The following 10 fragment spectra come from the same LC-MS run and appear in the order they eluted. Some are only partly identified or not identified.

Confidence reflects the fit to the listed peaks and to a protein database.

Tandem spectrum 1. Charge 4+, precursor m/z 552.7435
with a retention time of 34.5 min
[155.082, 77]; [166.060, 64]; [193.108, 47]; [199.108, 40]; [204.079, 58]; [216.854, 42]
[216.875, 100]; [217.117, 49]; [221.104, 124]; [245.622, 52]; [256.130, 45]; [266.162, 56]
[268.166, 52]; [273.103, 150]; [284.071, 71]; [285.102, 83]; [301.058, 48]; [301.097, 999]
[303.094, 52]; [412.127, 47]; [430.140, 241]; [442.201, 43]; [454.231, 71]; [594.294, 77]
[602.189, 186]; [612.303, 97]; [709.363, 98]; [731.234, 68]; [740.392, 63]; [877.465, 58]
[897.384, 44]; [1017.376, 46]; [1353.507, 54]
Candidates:
- M(+31.99)HEGDEGPGHHHKPGLGEGTP [35%]
- another sequence or form [65%]
Fragment assignments:
mz,ion
155.082,GP internal
199.108,y2-H2O
217.117,y2
256.130,y3-H2O
266.162,HK internal
268.166,PGL internal
273.103,a2
301.097,b2
412.127,b3-H2O
430.140,b3
454.231,PGLGE internal
602.189,b5
612.303,y7-H2O
731.234,b6
1353.507,b12

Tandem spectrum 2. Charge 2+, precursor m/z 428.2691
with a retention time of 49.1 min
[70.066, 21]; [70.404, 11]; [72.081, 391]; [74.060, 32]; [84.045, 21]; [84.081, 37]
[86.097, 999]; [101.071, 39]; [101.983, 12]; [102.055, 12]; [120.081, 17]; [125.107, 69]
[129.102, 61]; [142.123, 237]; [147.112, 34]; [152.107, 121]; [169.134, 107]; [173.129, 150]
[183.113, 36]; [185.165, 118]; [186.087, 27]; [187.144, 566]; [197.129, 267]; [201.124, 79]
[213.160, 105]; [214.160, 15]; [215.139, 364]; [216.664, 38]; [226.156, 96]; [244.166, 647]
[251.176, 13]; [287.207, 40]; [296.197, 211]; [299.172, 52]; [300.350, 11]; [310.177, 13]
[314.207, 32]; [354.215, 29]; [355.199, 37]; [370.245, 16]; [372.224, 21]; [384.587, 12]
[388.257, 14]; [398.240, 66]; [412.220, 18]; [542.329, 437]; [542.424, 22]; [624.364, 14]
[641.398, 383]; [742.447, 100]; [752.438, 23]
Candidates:
- LTVS(-18.01)NVLK [85%]
- another sequence or form [15%]
Intensity explained: 70%
Species: Homo sapiens
Fragment assignments:
mz,ion
72.081,V immonium
74.060,T immonium
84.081,K-NH3 immonium
86.097,L/I immonium
129.102,y1-H2O
147.112,y1
173.129,TV-CO internal
183.113,TV-H2O internal
185.165,VL-CO internal
187.144,a2
197.129,b2-H2O
201.124,TV internal
213.160,VL internal
215.139,b2
296.197,b3-H2O
314.207,b3
542.329,y5
641.398,y6
742.447,y7

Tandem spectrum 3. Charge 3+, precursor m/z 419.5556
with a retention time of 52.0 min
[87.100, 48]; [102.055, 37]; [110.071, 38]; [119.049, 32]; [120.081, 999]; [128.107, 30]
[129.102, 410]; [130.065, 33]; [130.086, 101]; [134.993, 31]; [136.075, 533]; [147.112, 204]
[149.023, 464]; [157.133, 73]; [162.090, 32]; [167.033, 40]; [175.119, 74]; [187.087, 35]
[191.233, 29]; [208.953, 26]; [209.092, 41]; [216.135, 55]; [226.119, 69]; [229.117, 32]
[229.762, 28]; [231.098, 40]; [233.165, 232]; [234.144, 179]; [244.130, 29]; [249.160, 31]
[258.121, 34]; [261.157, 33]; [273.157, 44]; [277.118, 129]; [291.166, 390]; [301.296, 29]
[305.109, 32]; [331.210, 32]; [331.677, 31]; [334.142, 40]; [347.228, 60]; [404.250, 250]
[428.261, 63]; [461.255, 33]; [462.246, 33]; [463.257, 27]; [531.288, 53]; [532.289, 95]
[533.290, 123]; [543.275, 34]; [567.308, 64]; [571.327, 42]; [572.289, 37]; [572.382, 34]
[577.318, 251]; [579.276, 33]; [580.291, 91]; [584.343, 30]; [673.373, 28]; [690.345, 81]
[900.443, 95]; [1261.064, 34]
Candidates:
- LDKGEFYIGSK [99%]
Intensity explained: 59%
Species: Homo sapiens
Fragment assignments:
mz,ion
102.055,E immonium
120.081,F immonium
129.102,y1-H2O
130.086,y1-NH3
136.075,Y immonium
147.112,y1
216.135,y2-H2O
229.117,b2
234.144,y2
244.130,DK internal
273.157,y3-H2O
277.118,EF internal
291.166,y3
334.142,GEF internal
404.250,y4
543.275,b5
567.308,y5
572.289,y10²⁺
690.345,b6
900.443,y8

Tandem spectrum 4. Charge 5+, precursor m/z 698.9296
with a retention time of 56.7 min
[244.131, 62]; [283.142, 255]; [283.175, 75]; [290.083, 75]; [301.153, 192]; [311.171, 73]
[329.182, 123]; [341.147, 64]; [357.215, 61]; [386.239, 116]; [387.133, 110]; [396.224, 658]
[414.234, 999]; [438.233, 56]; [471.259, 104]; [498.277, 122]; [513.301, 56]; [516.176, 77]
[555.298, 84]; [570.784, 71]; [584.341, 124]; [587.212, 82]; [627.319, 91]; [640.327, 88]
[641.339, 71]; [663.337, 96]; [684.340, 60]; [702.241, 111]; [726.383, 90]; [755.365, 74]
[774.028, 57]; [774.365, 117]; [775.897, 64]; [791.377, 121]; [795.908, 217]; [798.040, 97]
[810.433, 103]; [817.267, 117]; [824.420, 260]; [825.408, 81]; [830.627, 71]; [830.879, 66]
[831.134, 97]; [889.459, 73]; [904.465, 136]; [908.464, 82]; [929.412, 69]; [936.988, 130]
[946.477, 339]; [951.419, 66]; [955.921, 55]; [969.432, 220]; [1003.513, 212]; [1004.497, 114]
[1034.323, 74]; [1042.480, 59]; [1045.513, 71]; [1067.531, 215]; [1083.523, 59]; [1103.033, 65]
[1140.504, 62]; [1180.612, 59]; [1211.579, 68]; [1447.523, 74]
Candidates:
- AVGDKLPEC(+57.02)EADDGC(+57.02)PK(+58.01)PPEIAHGYVEHSVR [35%]
- another sequence or form [65%]
Fragment assignments:
mz,ion
471.259,b5
498.277,y4
584.341,b6
627.319,y5
726.383,y6
774.365,y20³⁺
795.908,y14²⁺
798.040,y21³⁺
810.433,b8
889.459,y7
946.477,y8
1083.523,y9
1140.504,y30³⁺

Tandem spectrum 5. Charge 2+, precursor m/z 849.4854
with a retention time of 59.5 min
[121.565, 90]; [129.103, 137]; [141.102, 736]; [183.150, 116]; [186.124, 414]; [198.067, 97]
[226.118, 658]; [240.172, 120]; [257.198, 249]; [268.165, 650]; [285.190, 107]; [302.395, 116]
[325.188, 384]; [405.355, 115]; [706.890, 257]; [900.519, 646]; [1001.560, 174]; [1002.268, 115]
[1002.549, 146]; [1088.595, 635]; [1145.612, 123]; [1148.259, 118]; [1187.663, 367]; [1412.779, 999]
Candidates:
- APGVARGPTPYWRLR at M+1 [50%]
- another sequence or form [50%]
Fragment assignments:
mz,ion
141.102,a2
226.118,b3
325.188,b4
1088.595,y8
1145.612,y9

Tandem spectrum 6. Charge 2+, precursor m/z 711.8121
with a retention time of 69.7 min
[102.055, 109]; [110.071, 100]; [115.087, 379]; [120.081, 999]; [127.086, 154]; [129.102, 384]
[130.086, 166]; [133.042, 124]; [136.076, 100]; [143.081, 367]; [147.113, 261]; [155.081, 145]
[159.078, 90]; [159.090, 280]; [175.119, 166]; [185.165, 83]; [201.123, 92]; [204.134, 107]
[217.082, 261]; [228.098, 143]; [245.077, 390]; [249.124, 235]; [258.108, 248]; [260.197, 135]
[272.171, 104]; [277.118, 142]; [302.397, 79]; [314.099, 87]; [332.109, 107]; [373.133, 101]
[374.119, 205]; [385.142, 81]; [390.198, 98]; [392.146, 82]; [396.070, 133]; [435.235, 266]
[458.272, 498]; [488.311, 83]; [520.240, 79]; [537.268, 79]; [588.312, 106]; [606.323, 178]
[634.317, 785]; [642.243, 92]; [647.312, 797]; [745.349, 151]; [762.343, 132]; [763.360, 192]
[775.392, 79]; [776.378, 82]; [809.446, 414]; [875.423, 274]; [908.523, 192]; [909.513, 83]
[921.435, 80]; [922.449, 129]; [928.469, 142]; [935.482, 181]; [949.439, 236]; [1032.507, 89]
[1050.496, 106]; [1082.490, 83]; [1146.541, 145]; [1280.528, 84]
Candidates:
- AADDTWEPFAS(+27.99)GK [85%]
- another sequence or form [15%]
Intensity explained: 42%
Species: Homo sapiens
Fragment assignments:
mz,ion
102.055,E immonium
115.087,a2
120.081,F immonium
129.102,y1-H2O
130.086,y1-NH3
143.081,b2
147.113,y1
159.090,W immonium
204.134,y2
258.108,b3
314.099,DDT-H2O internal
332.109,DDT internal
373.133,b4
390.198,y4
520.240,y5-NH3
537.268,y5
634.317,y6
745.349,y7-H2O
763.360,y7
949.439,y8
1050.496,y9

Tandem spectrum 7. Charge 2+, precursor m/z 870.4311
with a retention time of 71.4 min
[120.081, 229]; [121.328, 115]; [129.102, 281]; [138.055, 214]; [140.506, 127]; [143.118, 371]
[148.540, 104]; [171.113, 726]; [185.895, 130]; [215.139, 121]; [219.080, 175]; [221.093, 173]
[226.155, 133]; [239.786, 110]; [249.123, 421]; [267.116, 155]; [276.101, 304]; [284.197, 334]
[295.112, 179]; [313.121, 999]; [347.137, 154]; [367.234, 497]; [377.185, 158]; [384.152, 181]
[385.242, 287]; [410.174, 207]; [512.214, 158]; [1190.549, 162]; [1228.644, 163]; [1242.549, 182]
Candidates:
- AVLTIDEKGTEAAGAM(+15.99)F [90%]
Intensity explained: 73%
Species: Homo sapiens
Fragment assignments:
mz,ion
120.081,F immonium
143.118,a2
171.113,b2
215.139,LT internal
219.080,AM(+15.99) internal
249.123,y2-CH4SO
276.101,GAM(+15.99) internal
284.197,b3
295.112,y2-H2O
313.121,y2
347.137,AGAM(+15.99) internal
367.234,b4-H2O
384.152,y3
385.242,b4
512.214,y5
1228.644,b12
1242.549,y12

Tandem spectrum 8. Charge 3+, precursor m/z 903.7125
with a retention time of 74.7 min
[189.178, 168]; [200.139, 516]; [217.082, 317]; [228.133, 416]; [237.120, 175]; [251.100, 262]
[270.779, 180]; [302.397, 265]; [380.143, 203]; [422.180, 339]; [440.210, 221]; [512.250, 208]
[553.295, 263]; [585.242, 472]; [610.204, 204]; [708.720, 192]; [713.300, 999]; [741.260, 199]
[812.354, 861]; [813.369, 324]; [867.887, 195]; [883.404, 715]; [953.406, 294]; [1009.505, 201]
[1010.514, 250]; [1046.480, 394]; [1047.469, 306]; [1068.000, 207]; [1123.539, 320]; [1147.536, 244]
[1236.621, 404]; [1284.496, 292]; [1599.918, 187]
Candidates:
- GNDDHW(+15.99)IVDTDYDTYAVQYSC(+57.02)R [30%]
- GNDDH(+15.99)WIVDTDYDTYAVQYSC(+57.02)R [10%]
- another sequence or form [60%]
These differ only in where the modification sits.
Fragment assignments, assuming the first:
mz,ion
200.139,VQ-CO internal
217.082,DT internal
228.133,VQ internal
251.100,YS internal
380.143,TDY internal
422.180,y3
585.242,y4
713.300,y5
741.260,b6
883.404,y7
953.406,b8
1284.496,b11

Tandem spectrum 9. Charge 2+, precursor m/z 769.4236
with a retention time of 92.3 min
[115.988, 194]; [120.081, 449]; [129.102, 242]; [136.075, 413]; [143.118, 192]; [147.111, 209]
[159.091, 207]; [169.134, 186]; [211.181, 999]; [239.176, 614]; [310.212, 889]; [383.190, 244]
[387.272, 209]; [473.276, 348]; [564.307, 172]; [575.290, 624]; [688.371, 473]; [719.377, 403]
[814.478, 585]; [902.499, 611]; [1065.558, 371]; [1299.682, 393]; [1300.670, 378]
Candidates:
- (+26.02)-LVAYYTLIGASGQR [40%]
- another sequence or form [60%]
Fragment assignments:
mz,ion
136.075,Y immonium
211.181,a2
239.176,b2
310.212,b3
473.276,b4
575.290,y6
688.371,y7
719.377,b6-H2O
902.499,y9
1065.558,y10
1299.682,y12

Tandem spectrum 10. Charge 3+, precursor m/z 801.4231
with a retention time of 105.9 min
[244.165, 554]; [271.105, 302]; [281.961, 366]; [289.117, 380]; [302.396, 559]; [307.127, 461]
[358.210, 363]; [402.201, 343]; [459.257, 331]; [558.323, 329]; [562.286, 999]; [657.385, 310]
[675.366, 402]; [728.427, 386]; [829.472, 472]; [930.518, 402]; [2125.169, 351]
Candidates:
- (+42.01)-YTIAALLSPYSYSTTAVVTNPK [90%]
Intensity explained: 78%
Species: Homo sapiens
Fragment assignments:
mz,ion
244.165,y2
289.117,b2-H2O
307.127,b2
358.210,y3
402.201,b3-H2O
459.257,y4
558.323,y5
562.286,b5
657.385,y6
675.366,b6
728.427,y7
829.472,y8
930.518,y9

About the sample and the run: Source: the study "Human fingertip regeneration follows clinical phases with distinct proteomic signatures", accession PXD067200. Biological source: Homo sapiens. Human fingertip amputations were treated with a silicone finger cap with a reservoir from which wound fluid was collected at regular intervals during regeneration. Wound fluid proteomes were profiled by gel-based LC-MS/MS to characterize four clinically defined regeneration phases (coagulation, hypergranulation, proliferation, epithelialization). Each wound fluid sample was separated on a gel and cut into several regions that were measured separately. Conditions of this sample: material: wound fluid; clinical group: fingertip amputation wound; treatment: silicone finger cap. The digestion used trypsin. Mass spectrometer used: Q Exactive HF.